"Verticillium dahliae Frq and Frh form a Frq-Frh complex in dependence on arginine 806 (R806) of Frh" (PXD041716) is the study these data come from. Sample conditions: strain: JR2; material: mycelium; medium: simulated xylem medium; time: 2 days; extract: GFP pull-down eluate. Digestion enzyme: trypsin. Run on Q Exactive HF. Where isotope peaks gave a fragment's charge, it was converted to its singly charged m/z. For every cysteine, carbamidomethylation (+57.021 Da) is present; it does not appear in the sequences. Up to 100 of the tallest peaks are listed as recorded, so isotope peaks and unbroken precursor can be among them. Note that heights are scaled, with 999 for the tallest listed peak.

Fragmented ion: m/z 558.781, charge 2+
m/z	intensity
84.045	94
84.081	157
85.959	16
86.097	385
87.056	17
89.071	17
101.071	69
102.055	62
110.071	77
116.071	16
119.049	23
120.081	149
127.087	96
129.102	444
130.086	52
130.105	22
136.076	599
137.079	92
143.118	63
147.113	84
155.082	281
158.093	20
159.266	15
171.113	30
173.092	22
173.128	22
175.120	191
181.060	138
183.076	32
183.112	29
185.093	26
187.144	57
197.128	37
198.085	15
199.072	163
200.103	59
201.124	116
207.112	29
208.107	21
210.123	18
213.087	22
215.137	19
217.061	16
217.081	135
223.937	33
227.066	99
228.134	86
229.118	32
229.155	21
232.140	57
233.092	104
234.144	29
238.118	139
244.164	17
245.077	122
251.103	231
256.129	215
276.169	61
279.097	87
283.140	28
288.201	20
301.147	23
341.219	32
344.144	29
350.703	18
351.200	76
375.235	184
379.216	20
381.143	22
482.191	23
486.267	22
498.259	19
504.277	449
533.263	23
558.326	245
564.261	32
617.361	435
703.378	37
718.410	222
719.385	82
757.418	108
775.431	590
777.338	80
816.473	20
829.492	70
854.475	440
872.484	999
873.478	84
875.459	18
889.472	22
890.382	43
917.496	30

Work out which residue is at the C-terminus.
The residue is arginine (R).

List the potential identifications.
EDPGTLESLR (confidence 0.99)

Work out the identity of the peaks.
* 84.045 = Imm-E-H2O
* 86.097 = Imm-L/I
* 102.055 = a1
* 127.087 = int PG-CO
* 155.082 = int PG
* 158.093 = y1-NH3
* 173.128 = int SL-CO
* 175.120 = y1
* 183.112 = int SL-H2O
* 185.093 = int DP-CO
* 187.144 = int TL-CO
* 197.128 = int TL-H2O
* 201.124 = int SL
* 213.087 = int DP
* 215.137 = int TL
* 217.081 = a2
* 227.066 = b2-H2O
* 238.118 = int PGT-H2O
* 245.077 = b2
* 256.129 = int PGT
* 288.201 = y2
* 350.703 = y6-H2O++
* 375.235 = y3
* 379.216 = y7-H2O++
* 381.143 = b4-H2O
* 482.191 = b5-H2O
* 486.267 = y4-H2O
* 498.259 = int PGTLE
* 504.277 = y4
* 617.361 = y5
* 718.410 = y6
* 757.418 = y7-H2O
* 775.431 = y7
* 854.475 = y8-H2O
* 872.484 = y8

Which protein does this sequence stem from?
Ras-like protein (RAC1, W8RD46), residues 126 to 135.

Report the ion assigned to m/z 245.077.
Peak m/z 245.077 -> b2: the first 2 residues (ED), charge 1+.

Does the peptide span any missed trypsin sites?
Missed sites: 0.